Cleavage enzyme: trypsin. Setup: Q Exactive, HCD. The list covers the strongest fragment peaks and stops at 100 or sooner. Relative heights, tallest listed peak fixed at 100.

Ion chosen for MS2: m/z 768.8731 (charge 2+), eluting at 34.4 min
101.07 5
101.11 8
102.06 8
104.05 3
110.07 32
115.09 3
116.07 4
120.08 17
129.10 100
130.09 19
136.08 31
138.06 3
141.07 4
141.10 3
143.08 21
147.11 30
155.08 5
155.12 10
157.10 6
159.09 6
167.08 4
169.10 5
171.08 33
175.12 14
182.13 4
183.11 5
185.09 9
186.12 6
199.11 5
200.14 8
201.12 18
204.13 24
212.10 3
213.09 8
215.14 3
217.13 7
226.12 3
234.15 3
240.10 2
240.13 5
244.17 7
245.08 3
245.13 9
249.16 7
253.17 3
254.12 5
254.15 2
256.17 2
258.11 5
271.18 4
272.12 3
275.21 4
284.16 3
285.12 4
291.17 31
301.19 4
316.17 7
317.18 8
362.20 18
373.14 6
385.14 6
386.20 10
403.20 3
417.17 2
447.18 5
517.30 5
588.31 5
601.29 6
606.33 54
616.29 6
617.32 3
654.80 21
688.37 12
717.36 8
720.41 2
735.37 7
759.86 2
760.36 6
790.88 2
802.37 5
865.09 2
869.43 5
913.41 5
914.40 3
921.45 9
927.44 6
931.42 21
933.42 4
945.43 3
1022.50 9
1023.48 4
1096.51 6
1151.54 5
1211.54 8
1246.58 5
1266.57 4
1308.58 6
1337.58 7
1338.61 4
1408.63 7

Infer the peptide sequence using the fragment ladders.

From precursor m/z 768.8731 and charge 2+, the neutral mass comes to 1535.732 Da.

y ions: C-terminus first, starting mass water plus a proton (19.018):
y1 147.11: +128.09 = K
y2 204.13: +57.02 = G
y3 291.17: +87.04 = S
y4 362.20: +71.03 = A
y6 606.33: +244.13 = a gap, perhaps F + P, or L/I + M
y7 735.37: +129.04 = E
y8 921.45: +186.08 = W
y9 1022.50: +101.05 = T
y10 1151.54: +129.04 = E
y11 1266.57: +115.03 = D
Going from the last y ion to the whole peptide (MH+): 270.17 = a stretch that the mass alone does not identify

Reading the b ions from the N-terminus, with a proton (1.007) as the start:
b2 200.14: +199.13 = a gap, perhaps A + K
b3 271.18: +71.04 = A
b4 386.20: +115.02 = D
b6 616.29: +230.09 = a gap, perhaps E + T, or M + V
b7 802.37: +186.08 = W
b8 931.42: +129.05 = E
b ion 1246.58: +315.16 = a stretch that the mass alone does not identify
Subtracting water and the last b ion from MH+: 272.15 = a stretch that the mass alone does not identify

From these steps alone: <199.13>ADETWE<244.13>ASGK.

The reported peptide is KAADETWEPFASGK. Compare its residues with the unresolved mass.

199.13: KA, 199.132 by calculation
244.13: PF, 244.121 by calculation
Peptide mass: 1535.726 Da (calculated).

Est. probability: 0.99
Interpreted peaks: 101.11 a1 | 102.06 Imm-E | 120.08 Imm-F | 129.10 y1-H2O | 130.09 y1-NH3 | 147.11 y1 | 159.09 Imm-W | 182.13 b2-H2O | 183.11 b2-NH3 | 186.12 y2-H2O | 200.14 b2 | 204.13 y2 | 253.17 b3-H2O | 254.15 b3-NH3 | 258.11 internal AAD | 271.18 b3 | 291.17 y3 | 316.17 internal PFA | 362.20 y4 | 386.20 b4 | 403.20 internal PFAS | 588.31 y6-H2O | 606.33 y6 | 616.29 b6 | 717.36 y7-H2O | 735.37 y7 | 759.86 prec-H2O(2+) | 760.36 prec-NH3(2+) | 802.37 b7 | 913.41 b8-H2O | 914.40 b8-NH3 | 921.45 y8 | 931.42 b8 | 1022.50 y9 | 1151.54 y10 | 1246.58 b11 | 1266.57 y11